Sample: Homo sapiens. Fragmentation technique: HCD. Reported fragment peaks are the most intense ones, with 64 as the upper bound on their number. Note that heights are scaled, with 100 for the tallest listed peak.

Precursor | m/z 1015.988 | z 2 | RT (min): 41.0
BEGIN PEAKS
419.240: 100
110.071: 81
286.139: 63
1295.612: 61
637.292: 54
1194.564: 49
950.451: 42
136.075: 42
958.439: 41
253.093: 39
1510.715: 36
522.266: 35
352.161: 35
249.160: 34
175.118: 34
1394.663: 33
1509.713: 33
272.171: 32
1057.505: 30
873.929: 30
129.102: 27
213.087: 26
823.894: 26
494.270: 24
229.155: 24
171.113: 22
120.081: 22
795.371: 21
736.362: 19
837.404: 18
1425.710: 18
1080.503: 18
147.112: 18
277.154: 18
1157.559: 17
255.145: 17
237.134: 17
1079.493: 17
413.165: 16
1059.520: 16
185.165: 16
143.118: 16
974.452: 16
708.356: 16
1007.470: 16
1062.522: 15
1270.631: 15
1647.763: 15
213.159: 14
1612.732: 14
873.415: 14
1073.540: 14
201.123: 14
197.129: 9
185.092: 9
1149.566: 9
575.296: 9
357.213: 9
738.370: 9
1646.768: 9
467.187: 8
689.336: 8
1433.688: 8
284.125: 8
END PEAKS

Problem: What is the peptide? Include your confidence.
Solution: GLDVHDVTHVYNFDFPR
Confidence: 99%
Not ruled out: -

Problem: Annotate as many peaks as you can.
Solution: 175.118 is y1 | 272.171 is y2 | 419.240 is y3 | 795.371 is y6 | 958.439 is y7 | 1057.505 is y8 | 1194.564 is y9 | 1295.612 is y10 | 1394.663 is y11 | 1509.713 is y12 | 1646.768 is y13 | 823.894 is y13^2+ | 873.415 is y14^2+ | 171.113 is b2 | 286.139 is b3 | 522.266 is b5 | 637.292 is b6 | 736.362 is b7 | 837.404 is b8 | 974.452 is b9 | 1073.540 is b10 | 1612.732 is b14 | 255.145 is y2-NH3 | 689.336 is y11-NH3^2+ | 143.118 is a2 | 494.270 is a5 | 1007.470 is precursor-NH3^2+ | 201.123 is int. VT | 237.134 is int. VH | 253.093 is int. HD | 352.161 is int. DVH | 467.187 is int. DVHD | 110.071 is immonium H | 120.081 is immonium F | 136.075 is immonium Y | 1510.715 is y12 13C | 1647.763 is y13 13C

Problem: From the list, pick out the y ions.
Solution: y1, y2, y3, y6, y7, y8, y9, y10, y11, y12, y13 and y14.

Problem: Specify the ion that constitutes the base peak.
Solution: Peak m/z 419.240 -> y3: the last 3 residues (FPR), charge 1+.

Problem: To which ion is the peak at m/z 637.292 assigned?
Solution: m/z 637.292 = b6; the first 6 residues (GLDVHD), charge 1+.